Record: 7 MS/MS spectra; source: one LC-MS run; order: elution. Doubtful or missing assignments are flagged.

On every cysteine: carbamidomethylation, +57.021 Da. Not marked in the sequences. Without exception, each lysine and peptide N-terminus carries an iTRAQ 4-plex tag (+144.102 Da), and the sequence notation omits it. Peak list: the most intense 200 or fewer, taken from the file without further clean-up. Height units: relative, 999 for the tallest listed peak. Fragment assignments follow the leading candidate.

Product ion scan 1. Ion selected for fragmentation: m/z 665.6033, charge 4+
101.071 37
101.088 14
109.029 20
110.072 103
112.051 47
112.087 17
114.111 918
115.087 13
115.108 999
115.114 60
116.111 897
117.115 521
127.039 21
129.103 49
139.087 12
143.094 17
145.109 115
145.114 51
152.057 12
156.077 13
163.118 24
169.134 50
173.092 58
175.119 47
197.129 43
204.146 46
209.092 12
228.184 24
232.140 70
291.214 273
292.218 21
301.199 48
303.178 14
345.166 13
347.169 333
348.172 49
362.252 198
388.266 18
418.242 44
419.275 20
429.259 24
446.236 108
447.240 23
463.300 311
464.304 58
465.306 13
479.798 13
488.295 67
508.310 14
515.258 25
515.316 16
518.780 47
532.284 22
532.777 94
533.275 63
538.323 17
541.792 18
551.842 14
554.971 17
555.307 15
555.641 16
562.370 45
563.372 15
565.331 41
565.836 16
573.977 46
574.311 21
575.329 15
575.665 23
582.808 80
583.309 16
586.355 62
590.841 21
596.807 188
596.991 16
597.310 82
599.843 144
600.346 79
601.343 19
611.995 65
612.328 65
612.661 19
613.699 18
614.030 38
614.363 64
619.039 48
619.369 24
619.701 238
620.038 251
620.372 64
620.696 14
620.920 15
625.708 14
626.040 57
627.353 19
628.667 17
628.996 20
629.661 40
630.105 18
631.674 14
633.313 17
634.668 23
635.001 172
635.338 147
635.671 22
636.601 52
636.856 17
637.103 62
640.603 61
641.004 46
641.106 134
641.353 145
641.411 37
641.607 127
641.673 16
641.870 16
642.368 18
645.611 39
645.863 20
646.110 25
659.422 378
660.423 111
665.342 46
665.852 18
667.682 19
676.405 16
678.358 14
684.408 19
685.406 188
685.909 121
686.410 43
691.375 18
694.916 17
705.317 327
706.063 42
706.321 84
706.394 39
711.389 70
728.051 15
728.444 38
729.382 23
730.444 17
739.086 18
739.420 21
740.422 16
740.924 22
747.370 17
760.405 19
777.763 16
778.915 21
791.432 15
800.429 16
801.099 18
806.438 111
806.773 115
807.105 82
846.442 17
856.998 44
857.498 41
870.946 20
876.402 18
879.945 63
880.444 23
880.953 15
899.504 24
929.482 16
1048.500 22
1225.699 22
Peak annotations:
ion	m/z
imm. Q	101.071
reporter ion	114.111
reporter ion	115.108
reporter ion	115.114
reporter ion	116.111
reporter ion	117.115
tag ion	145.109
internal PV-CO	169.134
internal TA	173.092
internal PV	197.129
a1+	204.146
b1+	232.140
y1+	291.214
y1+ iso1	292.218
b2+	347.169
b2+ iso1	348.172
y2+	362.252
a3+	418.242
b3+	446.236
b3+ iso1	447.240
y3+	463.300
y3+ iso1	464.304
y3+ iso2	465.306
internal SKQ	488.295
b4-H2O+	515.258
internal GDSK	532.284
b8++	532.777
b8++ iso1	533.275
b12+++	554.971
b12+++ iso1	555.307
b12+++ iso2	555.641
y4+	562.370
y4+ iso1	563.372
b13+++	573.977
b13+++ iso1	574.311
y9-H3PO4++	586.355
b9++	596.807
b9++ iso1	597.310
b14+++	611.995
b14+++ iso1	612.328
b14+++ iso2	612.661
p-H3PO4++++	641.106
p-H3PO4++++ iso1	641.353
y5-H2O+	641.411
p-H3PO4++++ iso2	641.607
internal PTKGN	642.368
y5+	659.422
y5+ iso1	660.423
y11-H3PO4++	685.406
y11-H3PO4++ iso1	685.909
y11-H3PO4++ iso2	686.410
b6+	705.317
b6+ iso1	706.321
y6-H3PO4+	728.444
y8-H3PO4+	899.504
Sequence: SDVSGDSKQPTKGNS[Phospho]PVTAK 99%

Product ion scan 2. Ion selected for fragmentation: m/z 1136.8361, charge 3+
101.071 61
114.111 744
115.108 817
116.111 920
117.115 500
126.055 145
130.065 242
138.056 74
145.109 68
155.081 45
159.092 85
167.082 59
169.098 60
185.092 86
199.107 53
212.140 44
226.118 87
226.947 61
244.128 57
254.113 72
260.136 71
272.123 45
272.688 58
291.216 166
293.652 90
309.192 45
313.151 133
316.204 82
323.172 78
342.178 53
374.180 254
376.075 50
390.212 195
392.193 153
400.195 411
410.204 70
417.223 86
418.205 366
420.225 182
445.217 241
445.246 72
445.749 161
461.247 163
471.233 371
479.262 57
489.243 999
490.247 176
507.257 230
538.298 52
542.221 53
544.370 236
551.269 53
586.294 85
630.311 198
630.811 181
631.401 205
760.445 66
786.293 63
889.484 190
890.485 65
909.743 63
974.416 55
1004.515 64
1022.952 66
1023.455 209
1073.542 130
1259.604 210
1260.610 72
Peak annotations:
ion	m/z
imm. Q	101.071
reporter ion	114.111
reporter ion	115.108
reporter ion	116.111
reporter ion	117.115
tag ion	145.109
internal PG	155.081
imm. W	159.092
internal SP-H2O	167.082
internal AP	169.098
internal SP	185.092
internal PQ	226.118
internal SPS-H2O	254.113
b1+	260.136
internal SPS	272.123
y3++	272.688
y1+	291.216
internal PQS	313.151
y4++	316.204
internal PPQ	323.172
a3+	390.212
b3-H2O+	400.195
internal PPQS	410.204
b3+	418.205
internal PPPQ	420.225
y6++	445.246
a4+	461.247
b4-H2O+	471.233
b4+	489.243
b4+ iso1	490.247
internal PPPQS	507.257
internal PGSGQD	542.221
y3+	544.370
b5+	586.294
y9-H3PO4++	630.311
y9-H3PO4++ iso1	630.811
y4+	631.401
y5+	760.445
y6+	889.484
y6+ iso1	890.485
y16-H3PO4++	974.416
y7+	1004.515
y17-H3PO4++	1022.952
y8-H3PO4+	1073.542
y9-H3PO4+	1259.604
y9-H3PO4+ iso1	1260.610
Sequence: DGTAPPPQSPSSPGSGQDEDWS[Phospho]DEESPRK 99%

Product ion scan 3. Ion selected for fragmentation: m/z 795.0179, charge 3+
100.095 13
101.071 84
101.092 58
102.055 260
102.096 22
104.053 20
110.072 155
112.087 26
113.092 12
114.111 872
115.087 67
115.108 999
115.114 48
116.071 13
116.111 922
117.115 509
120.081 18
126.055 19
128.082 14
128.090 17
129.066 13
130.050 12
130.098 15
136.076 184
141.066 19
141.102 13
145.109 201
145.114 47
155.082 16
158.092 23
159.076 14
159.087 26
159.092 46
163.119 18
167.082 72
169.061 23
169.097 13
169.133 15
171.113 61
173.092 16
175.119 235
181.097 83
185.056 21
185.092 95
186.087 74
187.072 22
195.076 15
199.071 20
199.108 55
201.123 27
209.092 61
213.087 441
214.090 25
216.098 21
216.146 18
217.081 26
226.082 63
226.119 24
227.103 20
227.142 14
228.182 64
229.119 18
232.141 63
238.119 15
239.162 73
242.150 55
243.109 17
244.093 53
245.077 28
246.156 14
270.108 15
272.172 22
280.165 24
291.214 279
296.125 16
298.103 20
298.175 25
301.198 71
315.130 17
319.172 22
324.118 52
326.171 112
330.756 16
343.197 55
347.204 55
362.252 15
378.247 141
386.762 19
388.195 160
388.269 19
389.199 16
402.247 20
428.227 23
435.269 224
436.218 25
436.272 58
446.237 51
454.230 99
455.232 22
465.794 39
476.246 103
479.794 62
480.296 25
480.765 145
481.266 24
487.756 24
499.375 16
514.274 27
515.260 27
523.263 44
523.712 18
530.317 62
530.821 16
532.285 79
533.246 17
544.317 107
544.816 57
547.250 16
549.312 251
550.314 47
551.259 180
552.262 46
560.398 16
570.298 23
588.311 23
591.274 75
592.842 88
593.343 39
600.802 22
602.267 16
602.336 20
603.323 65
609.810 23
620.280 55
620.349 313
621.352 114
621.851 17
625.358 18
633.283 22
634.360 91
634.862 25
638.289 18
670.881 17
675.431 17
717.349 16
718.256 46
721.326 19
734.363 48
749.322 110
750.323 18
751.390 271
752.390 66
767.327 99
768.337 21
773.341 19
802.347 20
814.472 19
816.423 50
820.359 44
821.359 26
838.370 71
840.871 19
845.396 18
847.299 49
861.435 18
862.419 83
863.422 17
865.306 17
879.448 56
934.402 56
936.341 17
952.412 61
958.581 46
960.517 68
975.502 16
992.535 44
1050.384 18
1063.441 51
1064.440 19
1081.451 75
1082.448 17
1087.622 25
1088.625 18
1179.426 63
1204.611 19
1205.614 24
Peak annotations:
ion	m/z
imm. Q	101.071
imm. E	102.055
imm. M	104.053
reporter ion	114.111
reporter ion	115.108
reporter ion	115.114
reporter ion	116.111
reporter ion	117.115
imm. Y	136.076
tag ion	145.109
b1+	232.141
internal ANG	243.109
y1+	291.214
internal EAN	315.130
b2+	319.172
internal PDL	326.171
y2+	378.247
b3-H3PO4+	388.195
b3-H3PO4+ iso1	389.199
y3+	435.269
y3+ iso1	436.272
internal PDLQ	454.230
internal PDLQ iso1	455.232
y4-NH3+	532.285
y4+	549.312
y4+ iso1	550.314
b4-H3PO4+	551.259
b4-H3PO4+ iso1	552.262
y5-H2O+	602.336
y5-NH3+	603.323
y5+	620.349
y5+ iso1	621.352
b5-H3PO4+	638.289
b5-H2O+	718.256
y6-NH3+	734.363
y6+	751.390
y6+ iso1	752.390
b6-H3PO4+	767.327
b6-H3PO4+ iso1	768.337
b7-H3PO4+	838.370
b6-H2O+	847.299
y7-H2O+	861.435
y7-NH3+	862.419
y7-NH3+ iso1	863.422
b6+	865.306
y7+	879.448
b7+	936.341
b8-H3PO4+	952.412
y8-NH3+	975.502
y8+	992.535
b8+	1050.384
b9-H3PO4+	1081.451
b9-H3PO4+ iso1	1082.448
b9+	1179.426
y10+	1204.611
y10+ iso1	1205.614
Sequence: SSS[Phospho]YSEANEPDLQMANGSK 90% or SS[Phospho]SYSEANEPDLQMANGSK 5%
Positional isomers that this scan does not fully resolve.

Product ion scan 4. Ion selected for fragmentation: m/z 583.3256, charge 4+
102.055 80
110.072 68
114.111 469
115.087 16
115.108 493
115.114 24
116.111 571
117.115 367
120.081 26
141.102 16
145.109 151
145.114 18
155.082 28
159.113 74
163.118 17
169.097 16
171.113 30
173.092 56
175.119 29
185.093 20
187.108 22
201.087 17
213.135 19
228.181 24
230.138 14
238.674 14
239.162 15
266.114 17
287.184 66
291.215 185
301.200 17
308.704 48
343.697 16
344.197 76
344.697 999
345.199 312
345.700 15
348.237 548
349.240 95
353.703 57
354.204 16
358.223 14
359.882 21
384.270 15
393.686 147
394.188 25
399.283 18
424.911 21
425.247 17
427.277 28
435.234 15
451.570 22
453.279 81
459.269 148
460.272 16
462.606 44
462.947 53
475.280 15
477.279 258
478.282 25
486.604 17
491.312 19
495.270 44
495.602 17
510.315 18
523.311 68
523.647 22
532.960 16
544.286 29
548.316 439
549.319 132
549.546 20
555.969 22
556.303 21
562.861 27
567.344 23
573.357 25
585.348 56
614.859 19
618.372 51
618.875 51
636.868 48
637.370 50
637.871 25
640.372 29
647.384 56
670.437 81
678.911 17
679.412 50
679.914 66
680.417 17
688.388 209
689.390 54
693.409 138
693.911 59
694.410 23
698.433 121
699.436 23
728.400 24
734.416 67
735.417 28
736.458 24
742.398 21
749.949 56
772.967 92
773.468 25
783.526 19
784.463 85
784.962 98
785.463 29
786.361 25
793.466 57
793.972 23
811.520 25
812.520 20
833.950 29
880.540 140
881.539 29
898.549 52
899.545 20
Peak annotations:
ion	m/z
imm. E	102.055
reporter ion	114.111
reporter ion	115.108
reporter ion	115.114
reporter ion	116.111
reporter ion	117.115
tag ion	145.109
internal PG	155.082
internal SV-CO	159.113
internal SV-H2O	169.097
internal GL	171.113
internal AE-CO	173.092
internal SV	187.108
internal AE	201.087
y3-H2O++	230.138
b3-H3PO4++	287.184
y1+	291.215
b4-H3PO4++	344.697
b4-H3PO4++ iso1	345.199
b4-H3PO4++ iso2	345.700
y2+	348.237
y2+ iso1	349.240
b4++	393.686
b4++ iso1	394.188
internal PGK	427.277
y3-H2O+	459.269
y3-H2O+ iso1	460.272
y3+	477.279
y3+ iso1	478.282
b10+++	495.270
b10+++ iso1	495.602
b11+++	532.960
y4+	548.316
y4+ iso1	549.319
b3-H3PO4+	573.357
internal PGKTG	585.348
b9-H3PO4++	636.868
b9-H3PO4++ iso1	637.370
b9-H3PO4++ iso2	637.871
y5+	647.384
b4-H3PO4+	688.388
b4-H3PO4+ iso1	689.390
b10-H3PO4++	693.409
b10-H3PO4++ iso1	693.911
b10-H3PO4++ iso2	694.410
internal PGKTGL	698.433
internal PGKTGL iso1	699.436
y6+	734.416
y6+ iso1	735.417
b10++	742.398
b11-H3PO4++	749.949
y13++	772.967
y13++ iso1	773.468
b4+	786.361
b12-H3PO4++	793.466
b12-H3PO4++ iso1	793.972
b12-NH3++	833.950
Sequence: S[Phospho]KSDPGKTGLLSVAEGK 55% or SKS[Phospho]DPGKTGLLSVAEGK 40%
Positional isomers that this scan does not fully resolve.

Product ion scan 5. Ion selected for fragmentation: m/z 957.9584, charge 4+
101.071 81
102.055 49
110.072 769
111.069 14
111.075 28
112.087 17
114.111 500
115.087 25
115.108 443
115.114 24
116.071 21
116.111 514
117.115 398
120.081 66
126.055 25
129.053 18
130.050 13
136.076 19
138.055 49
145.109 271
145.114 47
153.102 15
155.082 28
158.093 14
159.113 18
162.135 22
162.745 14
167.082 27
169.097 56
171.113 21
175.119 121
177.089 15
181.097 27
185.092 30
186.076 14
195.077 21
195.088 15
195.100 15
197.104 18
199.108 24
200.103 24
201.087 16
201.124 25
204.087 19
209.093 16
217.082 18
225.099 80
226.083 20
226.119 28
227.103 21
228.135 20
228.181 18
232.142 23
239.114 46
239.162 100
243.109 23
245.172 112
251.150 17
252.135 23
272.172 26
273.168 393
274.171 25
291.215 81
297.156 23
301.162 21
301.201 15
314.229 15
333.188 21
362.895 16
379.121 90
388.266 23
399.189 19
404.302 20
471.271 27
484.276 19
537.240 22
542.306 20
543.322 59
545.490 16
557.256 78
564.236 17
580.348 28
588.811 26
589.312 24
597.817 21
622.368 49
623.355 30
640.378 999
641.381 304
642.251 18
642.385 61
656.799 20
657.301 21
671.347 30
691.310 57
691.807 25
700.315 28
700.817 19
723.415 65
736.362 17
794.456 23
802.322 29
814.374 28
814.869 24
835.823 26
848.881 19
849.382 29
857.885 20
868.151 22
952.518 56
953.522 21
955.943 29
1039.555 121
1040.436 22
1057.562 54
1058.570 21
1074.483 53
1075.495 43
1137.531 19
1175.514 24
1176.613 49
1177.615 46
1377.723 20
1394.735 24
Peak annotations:
ion	m/z
imm. Q	101.071
imm. E	102.055
imm. H	110.072
imm. H iso1	111.075
imm. R-NH3	112.087
reporter ion	114.111
reporter ion	115.108
reporter ion	115.114
reporter ion	116.111
reporter ion	117.115
tag ion	145.109
y1-NH3+	158.093
internal PT-CO	171.113
y1+	175.119
internal PT-H2O	181.097
internal HS-CO	197.104
internal PT	199.108
internal AQ	200.103
internal AE	201.087
internal SL	201.124
internal DT	217.082
internal HS	225.099
internal NL	228.135
y2+	232.142
internal TH	239.114
internal QN	243.109
a1+	245.172
internal LH	251.150
b1+	273.168
b1+ iso1	274.171
y3+	333.188
internal PTAE	399.189
b3+	471.271
b4+	542.306
y5+	543.322
y12-H3PO4++	588.811
y12-H3PO4++ iso1	589.312
y6-H2O+	622.368
y6-NH3+	623.355
y6+	640.378
y6+ iso1	641.381
y6+ iso2	642.385
b12++	656.799
b12++ iso1	657.301
b5+	671.347
b13-H2O++	691.310
b13-H2O++ iso1	691.807
b13++	700.315
b13++ iso1	700.817
y7-H3PO4+	723.415
y8-H3PO4+	794.456
b15++	814.374
b15++ iso1	814.869
b16-H2O++	848.881
b16-H2O++ iso1	849.382
b16++	857.885
y10-H3PO4+	952.518
y10-H3PO4+ iso1	953.522
b18-H2O++	955.943
y11-H3PO4+	1039.555
b10+	1074.483
b10+ iso1	1075.495
y11+	1137.531
y12-H3PO4+	1176.613
y12-H3PO4+ iso1	1177.615
Sequence: QPTAEGSGSDTHSVESLTAQNLSLHSGTAT[Phospho]PPLTGR 95%

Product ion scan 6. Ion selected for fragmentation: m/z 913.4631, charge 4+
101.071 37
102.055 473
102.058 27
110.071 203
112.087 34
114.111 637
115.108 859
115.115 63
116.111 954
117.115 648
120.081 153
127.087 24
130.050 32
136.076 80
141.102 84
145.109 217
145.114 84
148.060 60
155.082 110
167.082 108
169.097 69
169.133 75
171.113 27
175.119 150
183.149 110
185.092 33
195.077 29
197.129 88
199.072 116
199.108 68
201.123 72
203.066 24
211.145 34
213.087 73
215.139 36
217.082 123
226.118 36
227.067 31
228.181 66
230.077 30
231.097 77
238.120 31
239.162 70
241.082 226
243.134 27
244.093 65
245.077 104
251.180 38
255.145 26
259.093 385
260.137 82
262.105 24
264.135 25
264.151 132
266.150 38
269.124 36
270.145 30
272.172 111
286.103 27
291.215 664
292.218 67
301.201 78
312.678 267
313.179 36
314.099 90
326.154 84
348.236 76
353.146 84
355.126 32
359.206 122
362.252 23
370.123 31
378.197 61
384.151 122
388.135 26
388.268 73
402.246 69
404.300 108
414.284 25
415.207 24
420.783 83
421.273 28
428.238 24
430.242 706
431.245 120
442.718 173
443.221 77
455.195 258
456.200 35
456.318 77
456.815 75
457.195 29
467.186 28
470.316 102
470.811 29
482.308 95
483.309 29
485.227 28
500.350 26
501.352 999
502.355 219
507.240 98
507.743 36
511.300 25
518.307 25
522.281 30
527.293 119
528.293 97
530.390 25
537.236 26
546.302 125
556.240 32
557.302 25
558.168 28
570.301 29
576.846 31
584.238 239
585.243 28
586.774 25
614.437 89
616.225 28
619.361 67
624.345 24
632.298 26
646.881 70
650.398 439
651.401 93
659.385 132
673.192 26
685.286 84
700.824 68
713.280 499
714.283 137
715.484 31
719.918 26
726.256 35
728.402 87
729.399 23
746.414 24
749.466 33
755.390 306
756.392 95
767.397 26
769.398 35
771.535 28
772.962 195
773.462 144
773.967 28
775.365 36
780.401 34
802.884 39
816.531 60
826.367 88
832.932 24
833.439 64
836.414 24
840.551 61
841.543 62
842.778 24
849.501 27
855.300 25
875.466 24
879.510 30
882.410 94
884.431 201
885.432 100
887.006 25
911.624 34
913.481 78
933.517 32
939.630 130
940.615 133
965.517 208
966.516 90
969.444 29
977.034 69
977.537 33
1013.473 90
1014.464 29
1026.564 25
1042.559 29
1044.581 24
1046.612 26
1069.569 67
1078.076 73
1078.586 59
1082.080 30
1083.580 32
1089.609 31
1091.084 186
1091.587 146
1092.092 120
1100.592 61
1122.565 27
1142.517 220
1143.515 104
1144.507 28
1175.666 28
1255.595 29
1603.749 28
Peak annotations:
ion	m/z
imm. E	102.055
reporter ion	114.111
reporter ion	115.108
reporter ion	115.115
reporter ion	116.111
reporter ion	117.115
tag ion	145.109
y3++	251.180
b1+	260.137
internal APP	266.150
internal PGN	269.124
y1+	291.215
y1+ iso1	292.218
internal PPM	326.154
b2+	359.206
internal EEE-H2O	370.123
internal PGND	384.151
internal EEE	388.135
a3+	402.246
y2+	404.300
b3+	430.242
b3+ iso1	431.245
internal PPME	455.195
internal PPME iso1	456.200
y3+	501.352
y3+ iso1	502.355
b4+	527.293
internal PPMEE	584.238
internal PPMEE iso1	585.243
y4+	614.437
internal PMEEE	616.225
b5+	624.345
internal PPMEEE	713.280
internal PPMEEE iso1	714.283
y5+	715.484
b6+	755.390
b6+ iso1	756.392
y11++	772.962
y11++ iso1	773.462
y11++ iso2	773.967
y6+	816.531
b7+	884.431
b7+ iso1	885.432
b8+	1013.473
b9+	1142.517
b9+ iso1	1143.515
y9+	1175.666
b10+	1255.595
Sequence: DVAPPMEEEIVPGNDTTS[Phospho]PKETETTLPIK 70% or DVAPPMEEEIVPGNDT[Phospho]TSPKETETTLPIK 15% or DVAPPMEEEIVPGNDTT[Phospho]SPKETETTLPIK 10%
Positional isomers that this scan does not fully resolve.

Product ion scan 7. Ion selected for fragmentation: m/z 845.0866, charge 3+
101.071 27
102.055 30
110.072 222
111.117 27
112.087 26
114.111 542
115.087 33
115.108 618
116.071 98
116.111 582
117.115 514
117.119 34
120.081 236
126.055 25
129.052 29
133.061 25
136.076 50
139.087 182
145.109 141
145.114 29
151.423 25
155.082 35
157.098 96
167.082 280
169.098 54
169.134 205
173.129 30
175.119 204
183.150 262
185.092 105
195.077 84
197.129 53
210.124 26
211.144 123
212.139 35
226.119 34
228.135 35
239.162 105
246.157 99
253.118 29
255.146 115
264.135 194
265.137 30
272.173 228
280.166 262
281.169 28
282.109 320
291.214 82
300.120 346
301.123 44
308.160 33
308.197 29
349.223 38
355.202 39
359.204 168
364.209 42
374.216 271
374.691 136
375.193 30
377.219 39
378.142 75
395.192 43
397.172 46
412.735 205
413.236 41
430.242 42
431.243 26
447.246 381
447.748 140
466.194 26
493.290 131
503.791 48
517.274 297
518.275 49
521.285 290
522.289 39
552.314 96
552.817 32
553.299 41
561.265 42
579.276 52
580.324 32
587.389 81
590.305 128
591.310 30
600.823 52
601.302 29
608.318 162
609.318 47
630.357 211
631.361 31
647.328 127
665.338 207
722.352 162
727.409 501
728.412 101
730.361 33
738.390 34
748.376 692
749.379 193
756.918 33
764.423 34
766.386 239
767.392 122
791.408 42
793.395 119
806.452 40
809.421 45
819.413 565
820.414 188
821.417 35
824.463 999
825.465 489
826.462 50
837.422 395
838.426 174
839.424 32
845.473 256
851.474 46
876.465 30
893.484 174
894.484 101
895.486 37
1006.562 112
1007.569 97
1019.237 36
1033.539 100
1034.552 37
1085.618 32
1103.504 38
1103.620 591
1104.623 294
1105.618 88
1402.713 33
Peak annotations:
ion	m/z
imm. Q	101.071
imm. R-NH3	112.087
reporter ion	114.111
reporter ion	115.108
reporter ion	116.111
reporter ion	117.115
reporter ion	117.119
imm. F	120.081
tag ion	145.109
internal PS-CO	157.098
internal PS-H2O	167.082
internal AP	169.098
internal PV-CO	169.134
y1+	175.119
internal PL-CO	183.150
internal PS	185.092
internal PV	197.129
internal PL	211.144
b1+	246.157
y2-NH3+	255.146
y2+	272.173
internal PSD-H2O	282.109
internal PSD	300.120
internal PSD iso1	301.123
internal PPL	308.197
y7-H2O++	355.202
y3+	359.204
y7++	364.209
b2+	374.216
internal PLS[Phospho]	378.142
internal PSDP	397.172
y8++	412.735
y8++ iso1	413.236
y4+	430.242
y4+ iso1	431.243
y9-H3PO4++	447.246
y9-H3PO4++ iso1	447.748
a3+	493.290
y10-H3PO4++	503.791
y5+	517.274
y5+ iso1	518.275
b3+	521.285
b3+ iso1	522.289
y11-H3PO4++	552.314
y11-H3PO4++ iso1	552.817
internal PPLSAS	553.299
a4+	580.324
b4-H2O+	590.305
b4-H2O+ iso1	591.310
y11++	601.302
b4+	608.318
b4+ iso1	609.318
y6+	630.357
y6+ iso1	631.361
b5-H2O+	647.328
b5+	665.338
y7+	727.409
y7+ iso1	728.412
a6+	738.390
b6-H2O+	748.376
b6-H2O+ iso1	749.379
b6+	766.386
b6+ iso1	767.392
y8-H2O+	806.452
b7-H2O+	819.413
b7-H2O+ iso1	820.414
b7-H2O+ iso2	821.417
y8+	824.463
y8+ iso1	825.465
y8+ iso2	826.462
b7+	837.422
b7+ iso1	838.426
b7+ iso2	839.424
y9-H3PO4+	893.484
y9-H3PO4+ iso1	894.484
y9-H3PO4+ iso2	895.486
y10-H3PO4+	1006.562
y10-H3PO4+ iso1	1007.569
b9+	1033.539
b9+ iso1	1034.552
y11-H3PO4+	1103.620
y11-H3PO4+ iso1	1104.623
y11-H3PO4+ iso2	1105.618
Sequence: TQFSGTAPVPSDPLS[Phospho]PPLSASPR 99%

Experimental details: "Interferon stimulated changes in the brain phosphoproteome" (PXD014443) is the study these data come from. The sample under study is from Mus musculus. Conditions of this sample: material: primary astrocytes; extract: singly phosphorylated peptides; fraction: 2. enzyme=trypsin. Analysis was carried out on Q Exactive.